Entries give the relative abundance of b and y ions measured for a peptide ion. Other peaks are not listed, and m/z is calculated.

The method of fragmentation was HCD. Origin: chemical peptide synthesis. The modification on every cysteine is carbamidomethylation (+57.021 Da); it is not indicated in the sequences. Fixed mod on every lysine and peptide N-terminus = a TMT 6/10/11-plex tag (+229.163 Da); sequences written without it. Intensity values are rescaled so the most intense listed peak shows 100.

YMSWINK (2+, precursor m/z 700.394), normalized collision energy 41
<pre>
376.276/100 (y_1)
393.234/73 (b_1)
490.319/49 (y_2)
524.274/44 (b_2)
603.403/26 (y_3)
611.306/63 (b_3)
789.482/15 (y_4)
797.385/25 (b_4)
876.514/14 (y_5)
910.469/14 (b_5)
1007.555/8 (y_6)
</pre>

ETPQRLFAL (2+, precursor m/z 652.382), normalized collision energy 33
<pre>
132.102/12 (y_1)
203.139/22 (y_2)
350.207/9 (y_3)
359.213/85 (b_1)
421.240/75 (b_5(2+))
460.260/89 (b_2)
477.782/28 (b_6(2+))
551.316/83 (b_7(2+))
586.835/100 (b_8(2+))
619.393/9 (y_5)
685.372/17 (b_4)
844.504/57 (y_7)
945.552/57 (y_8)
1101.625/6 (b_7)
</pre>

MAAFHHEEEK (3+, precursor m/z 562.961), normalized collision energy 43
<pre>
361.211/20 (b_1)
376.276/25 (y_1)
394.210/2 (b_5(2+))
432.248/42 (b_2)
450.735/14 (y_5(2+))
462.739/3 (b_6(2+))
503.285/100 (b_3)
505.318/20 (y_2)
519.264/1 (y_6(2+))
527.260/3 (b_7(2+))
591.782/2 (b_8(2+))
634.361/34 (y_3)
650.353/70 (b_4)
656.303/1 (b_9(2+))
763.404/39 (y_4)
787.412/21 (b_5)
900.462/8 (y_5)
</pre>

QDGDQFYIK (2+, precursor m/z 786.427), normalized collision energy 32
<pre>
358.229/40 (b_1)
376.276/93 (y_1)
473.256/80 (b_2)
489.360/39 (y_2)
530.277/8 (b_3)
645.304/100 (b_4)
652.423/37 (y_3)
773.363/37 (b_5)
799.492/22 (y_4)
920.431/40 (b_6)
927.550/46 (y_5)
1042.577/4 (y_6)
1083.495/48 (b_7)
1099.599/40 (y_7)
1196.578/31 (b_8)
1214.625/27 (y_8)
</pre>

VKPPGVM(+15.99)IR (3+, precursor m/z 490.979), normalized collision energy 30
<pre>
175.119/26 (y_1)
288.203/4 (y_2)
329.239/12 (b_1)
343.752/56 (b_2(2+))
392.278/5 (b_3(2+))
393.221/5 (y_7(2+))
469.315/100 (b_5(2+))
518.850/46 (b_6(2+))
571.849/16 (y_8(2+))
592.367/37 (b_7(2+))
648.909/11 (b_8(2+))
686.497/5 (b_2)
688.381/5 (y_6)
785.434/19 (y_7)
</pre>

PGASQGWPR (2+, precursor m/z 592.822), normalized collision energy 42
<pre>
175.119/43 (y_1)
272.172/49 (y_2)
327.223/1 (b_1)
384.244/16 (b_2)
455.282/30 (b_3)
458.251/7 (y_3)
515.273/16 (y_4)
542.314/22 (b_4)
643.331/7 (y_5)
670.372/29 (b_5)
727.394/100 (b_6)
730.363/13 (y_6)
801.400/7 (y_7)
858.422/23 (y_8)
913.473/22 (b_7)
</pre>

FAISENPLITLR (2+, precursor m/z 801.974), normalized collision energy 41
<pre>
175.119/88 (y_1)
288.203/10 (y_2)
377.239/60 (b_1)
389.251/14 (y_3)
448.276/72 (b_2)
502.335/8 (y_4)
561.360/43 (b_3)
648.392/24 (b_4)
712.472/27 (y_6)
777.434/42 (b_5)
826.515/23 (y_7)
891.477/100 (b_6)
955.557/9 (y_8)
988.530/7 (b_7)
1042.589/28 (y_9)
1101.614/9 (b_8)
1155.673/14 (y_10)
1214.698/3 (b_9)
1226.710/23 (y_11)
1428.830/8 (b_11)
</pre>

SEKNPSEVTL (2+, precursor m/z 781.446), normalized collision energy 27
<pre>
233.150/5 (y_2)
317.202/3 (b_1)
332.218/1 (y_3)
446.245/4 (b_2)
507.803/2 (b_5(2+))
551.319/8 (b_6(2+))
615.840/65 (b_7(2+))
645.345/4 (y_6)
665.374/100 (b_8(2+))
715.898/72 (b_9(2+))
803.503/2 (b_3)
917.546/5 (b_4)
1116.646/1 (y_8)
1230.673/1 (b_7)
</pre>

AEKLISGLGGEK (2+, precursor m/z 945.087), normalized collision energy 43
<pre>
301.207/44 (b_1)
376.276/86 (y_1)
430.250/76 (b_2)
505.318/14 (y_2)
550.858/4 (b_6(2+))
562.340/22 (y_3)
579.368/5 (b_7(2+))
619.361/43 (y_4)
730.466/7 (y_10(2+))
732.445/12 (y_5)
787.508/100 (b_3)
789.467/24 (y_6)
794.987/4 (y_11(2+))
876.499/41 (y_7)
900.592/65 (b_4)
989.583/15 (y_8)
1013.676/25 (b_5)
1100.708/10 (b_6)
1102.667/5 (y_9)
1157.729/11 (b_7)
1270.813/5 (b_8)
1327.835/3 (b_9)
</pre>

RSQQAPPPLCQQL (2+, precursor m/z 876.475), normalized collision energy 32
<pre>
132.102/1 (y_1)
260.160/9 (y_2)
386.271/5 (b_1)
388.219/3 (y_3)
449.259/20 (b_6(2+))
497.785/26 (b_7(2+))
546.312/8 (b_8(2+))
548.250/6 (y_4)
601.362/5 (b_3)
602.854/14 (b_9(2+))
682.869/31 (b_10(2+))
729.421/21 (b_4)
746.898/48 (b_11(2+))
758.387/15 (y_6)
800.458/100 (b_5)
810.928/59 (b_12(2+))
855.439/43 (y_7)
897.510/27 (b_6)
952.492/76 (y_8)
994.563/4 (b_7)
1023.529/6 (y_9)
1204.700/17 (b_9)
1364.731/6 (b_10)
1492.789/5 (b_11)
</pre>

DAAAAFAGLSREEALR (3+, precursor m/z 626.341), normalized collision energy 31
<pre>
175.119/84 (y_1)
288.203/3 (y_2)
345.197/25 (b_1)
359.240/36 (y_3)
387.217/2 (y_6(2+))
416.234/10 (b_2)
430.733/6 (y_7(2+))
487.271/17 (b_3)
488.283/20 (y_4)
515.786/4 (y_9(2+))
551.304/6 (y_10(2+))
558.308/45 (b_4)
617.325/18 (y_5)
624.838/6 (y_11(2+))
629.346/100 (b_5)
630.849/16 (b_11(2+))
660.357/7 (y_12(2+))
695.370/14 (b_12(2+))
695.875/20 (y_13(2+))
731.394/13 (y_14(2+))
759.891/46 (b_13(2+))
766.913/47 (y_15(2+))
776.414/27 (b_6)
795.410/51 (b_14(2+))
847.451/8 (b_7)
851.952/50 (b_15(2+))
860.458/70 (y_7)
904.473/18 (b_8)
</pre>

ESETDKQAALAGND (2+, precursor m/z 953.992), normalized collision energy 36
<pre>
248.088/4 (y_2)
305.109/4 (y_3)
359.213/32 (b_1)
376.146/3 (y_4)
446.245/9 (b_2)
575.287/18 (b_3)
638.843/41 (b_7(2+))
674.361/75 (b_8(2+))
676.335/7 (b_4)
709.880/100 (b_9(2+))
766.422/55 (b_10(2+))
791.362/56 (b_5)
801.941/28 (b_11(2+))
830.451/9 (b_12(2+))
887.473/9 (b_13(2+))
1116.621/11 (y_9)
1148.620/3 (b_6)
1276.678/6 (b_7)
1347.716/5 (b_8)
1418.753/3 (b_9)
</pre>